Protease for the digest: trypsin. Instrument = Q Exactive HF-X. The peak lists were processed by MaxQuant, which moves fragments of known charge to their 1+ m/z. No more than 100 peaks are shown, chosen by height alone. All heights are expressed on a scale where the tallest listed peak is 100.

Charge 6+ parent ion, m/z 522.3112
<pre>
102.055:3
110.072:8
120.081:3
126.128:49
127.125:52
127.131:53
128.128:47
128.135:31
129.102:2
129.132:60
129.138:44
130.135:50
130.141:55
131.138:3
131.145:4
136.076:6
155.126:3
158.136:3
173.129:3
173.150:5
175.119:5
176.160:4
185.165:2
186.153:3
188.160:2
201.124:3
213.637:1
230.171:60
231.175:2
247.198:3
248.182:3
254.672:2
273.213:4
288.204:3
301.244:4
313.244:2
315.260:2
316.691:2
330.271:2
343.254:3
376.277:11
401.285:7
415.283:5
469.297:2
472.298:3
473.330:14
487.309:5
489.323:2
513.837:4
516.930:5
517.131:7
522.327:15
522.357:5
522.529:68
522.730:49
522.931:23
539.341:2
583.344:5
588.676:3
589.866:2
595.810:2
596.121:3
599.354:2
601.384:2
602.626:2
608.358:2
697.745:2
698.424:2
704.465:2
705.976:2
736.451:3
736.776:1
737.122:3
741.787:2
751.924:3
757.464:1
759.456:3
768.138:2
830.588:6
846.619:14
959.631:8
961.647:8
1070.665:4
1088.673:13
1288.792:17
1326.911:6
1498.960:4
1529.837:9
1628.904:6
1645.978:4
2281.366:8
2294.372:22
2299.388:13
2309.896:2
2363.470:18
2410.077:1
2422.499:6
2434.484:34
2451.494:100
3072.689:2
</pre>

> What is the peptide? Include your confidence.
EK[+229.1629]GGQEK[+229.1629]QGEVIVSIEEK[+229.1629]PK[+229.1629] (0.99)

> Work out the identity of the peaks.
102.055 → a1
126.128 → tag reporter
127.125 → tag reporter
127.131 → tag reporter
128.128 → tag reporter
128.135 → tag reporter
129.132 → tag reporter
129.138 → tag reporter
130.135 → tag reporter
130.141 → tag reporter
131.138 → tag reporter
131.145 → tag reporter
230.171 → cleaved tag
231.175 → cleaved tag isotope
376.277 → y1
469.297 → b2-H2O
473.330 → y2
487.309 → b2
583.344 → b4-H2O
599.354 → b7-H2O 2+
601.384 → y6 2+
608.358 → b7 2+
830.588 → y3
959.631 → y4
1070.665 → y5-H2O
1088.673 → y5
1288.792 → y7
1529.837 → b10
1628.904 → b11

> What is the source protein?
Nuclear autoantigenic sperm protein (NASP, P49321), residues 256 to 275.

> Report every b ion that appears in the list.
b2, b7, b10 and b11.

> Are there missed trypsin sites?
2 in total, after K2 and K7.